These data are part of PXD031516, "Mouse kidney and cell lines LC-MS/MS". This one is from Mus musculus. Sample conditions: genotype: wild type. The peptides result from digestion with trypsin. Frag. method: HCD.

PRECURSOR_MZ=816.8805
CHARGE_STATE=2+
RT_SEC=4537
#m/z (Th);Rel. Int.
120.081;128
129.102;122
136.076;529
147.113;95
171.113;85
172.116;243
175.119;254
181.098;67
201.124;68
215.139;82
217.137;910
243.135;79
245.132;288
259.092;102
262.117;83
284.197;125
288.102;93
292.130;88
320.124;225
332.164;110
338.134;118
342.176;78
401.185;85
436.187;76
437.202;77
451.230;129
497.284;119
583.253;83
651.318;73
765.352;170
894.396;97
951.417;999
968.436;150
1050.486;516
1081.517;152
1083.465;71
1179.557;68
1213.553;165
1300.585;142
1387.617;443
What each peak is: 120.081: Imm-F; 136.076: Imm-Y; 175.119: y1; 201.124: internal IS; 217.137: a2; 245.132: b2; 320.124: internal SSY-H2O; 332.164: b3; 338.134: internal SSY; 401.185: b4-H2O; 437.202: internal SSYV; 451.230: y3; 765.352: y6; 894.396: y7; 951.417: y8; 1050.486: y9; 1213.553: y10; 1300.585: y11; 1387.617: y12
Hits:
1. MISSYVGENAEFER via the M+1 peak, 90%
PTMs: none
Cleavages seen: 9 of 13